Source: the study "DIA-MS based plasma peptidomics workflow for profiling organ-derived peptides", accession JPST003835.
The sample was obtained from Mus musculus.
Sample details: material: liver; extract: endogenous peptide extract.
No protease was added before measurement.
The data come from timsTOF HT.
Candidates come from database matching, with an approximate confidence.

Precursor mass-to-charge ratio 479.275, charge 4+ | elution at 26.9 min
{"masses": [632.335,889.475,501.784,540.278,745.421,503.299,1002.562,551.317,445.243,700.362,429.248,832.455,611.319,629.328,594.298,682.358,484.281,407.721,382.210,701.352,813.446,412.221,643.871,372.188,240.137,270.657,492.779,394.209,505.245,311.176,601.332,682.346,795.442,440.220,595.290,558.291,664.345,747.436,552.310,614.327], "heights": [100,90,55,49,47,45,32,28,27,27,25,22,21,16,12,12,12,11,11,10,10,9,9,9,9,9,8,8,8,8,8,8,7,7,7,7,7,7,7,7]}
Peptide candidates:
1. EAKTQAALVLGSLEARKE | very strong, 99%
Chemical formula: C82H144N24O28
Monoisotopic mass: 1913.0582 Da
Share of listed intensity explained: 83%
Cleavages seen: 10 of 17
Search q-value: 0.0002
Peak annotations: 632.335 is y5; 889.475 is y8; 501.784 is y9²⁺; 540.278 is b5-H2O; 745.421 is y6; 503.299 is y4; 1002.562 is y9; 551.317 is y10²⁺; 445.243 is y8²⁺; 700.362 is b7; 429.248 is internal AKTQ; 832.455 is y7; 611.319 is b6-H2O; 629.328 is b6; 407.721 is y7-H2O²⁺; 813.446 is b8; 412.221 is b4-H2O; 372.188 is internal TQAA; 492.779 is y9-H2O²⁺; 311.176 is b3-H2O; 601.332 is a6; 682.346 is b7-H2O; 795.442 is b8-H2O; 558.291 is b5; 614.327 is y5-H2O